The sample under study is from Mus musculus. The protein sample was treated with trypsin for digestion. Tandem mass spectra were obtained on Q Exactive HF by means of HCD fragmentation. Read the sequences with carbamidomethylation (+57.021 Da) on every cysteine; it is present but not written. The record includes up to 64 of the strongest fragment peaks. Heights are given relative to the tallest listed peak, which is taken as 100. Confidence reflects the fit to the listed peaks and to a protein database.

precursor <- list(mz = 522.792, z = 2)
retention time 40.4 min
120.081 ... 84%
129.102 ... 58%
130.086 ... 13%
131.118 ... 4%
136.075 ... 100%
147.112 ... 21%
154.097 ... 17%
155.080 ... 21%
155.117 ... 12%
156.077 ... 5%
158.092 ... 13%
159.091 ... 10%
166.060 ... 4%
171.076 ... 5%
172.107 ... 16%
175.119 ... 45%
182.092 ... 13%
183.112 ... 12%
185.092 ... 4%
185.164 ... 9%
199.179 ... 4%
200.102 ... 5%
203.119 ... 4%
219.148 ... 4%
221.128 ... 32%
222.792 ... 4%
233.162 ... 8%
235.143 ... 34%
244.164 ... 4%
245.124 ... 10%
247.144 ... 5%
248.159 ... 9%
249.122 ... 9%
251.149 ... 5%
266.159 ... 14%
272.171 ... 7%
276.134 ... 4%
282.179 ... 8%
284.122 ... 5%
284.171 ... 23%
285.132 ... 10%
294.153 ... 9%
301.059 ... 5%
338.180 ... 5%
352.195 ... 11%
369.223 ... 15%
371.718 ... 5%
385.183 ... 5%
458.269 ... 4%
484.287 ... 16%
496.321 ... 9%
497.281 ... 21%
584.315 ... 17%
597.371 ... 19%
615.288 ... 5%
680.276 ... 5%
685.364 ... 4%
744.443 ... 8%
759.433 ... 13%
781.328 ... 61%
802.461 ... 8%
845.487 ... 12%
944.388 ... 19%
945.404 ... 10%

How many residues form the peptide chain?
Residues: 9.

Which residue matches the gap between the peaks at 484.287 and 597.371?
The match is leucine or isoleucine (L/I): gap 113.084, residue mass 113.084.

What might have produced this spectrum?
QATFLSLHK - 99%

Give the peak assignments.
imm F 120.081, y1-H2O 129.102, y2 284.171, y1 147.112, y5 597.371, a2 172.107, y4 484.287, y2-H2O 266.159, b2-H2O 182.092, y1-NH3 130.086, y7 845.487, y6 744.443, b2 200.102, b3-NH3 284.122, internal-SLH 338.180
Probable second peptide in the scan: TFVGHVAAVTSGAPPR [z=3] - y1 175.119, b2 249.122, y2 272.171, y3 369.223, y5 497.281, y6 584.315, y7 685.364